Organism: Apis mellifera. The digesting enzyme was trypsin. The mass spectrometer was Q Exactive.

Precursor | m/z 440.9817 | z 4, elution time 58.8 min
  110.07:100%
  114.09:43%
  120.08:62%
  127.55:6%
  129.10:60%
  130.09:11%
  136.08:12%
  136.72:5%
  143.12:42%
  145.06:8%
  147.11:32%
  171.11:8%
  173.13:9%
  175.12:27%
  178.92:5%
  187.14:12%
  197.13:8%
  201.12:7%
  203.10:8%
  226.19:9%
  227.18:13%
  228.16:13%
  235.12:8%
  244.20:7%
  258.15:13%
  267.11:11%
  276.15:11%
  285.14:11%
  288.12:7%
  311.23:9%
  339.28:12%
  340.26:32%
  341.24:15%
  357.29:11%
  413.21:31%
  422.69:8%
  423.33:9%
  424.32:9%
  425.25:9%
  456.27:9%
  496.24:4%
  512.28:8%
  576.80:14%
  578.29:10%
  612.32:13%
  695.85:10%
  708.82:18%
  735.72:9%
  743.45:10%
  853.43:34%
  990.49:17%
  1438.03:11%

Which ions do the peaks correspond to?
y1 147.11
y2 276.15
y3 413.21
y4 512.28
y7 853.43
y8 990.49
y12(2+) 695.85
b2 201.12
b3 258.15
y1-H2O 129.10
y1-NH3 130.09
a2 173.13
int(TEG) 288.12
imm H 110.07
imm F 120.08

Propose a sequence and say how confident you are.
1. ISGLTEGLHGFHVHEK (99%)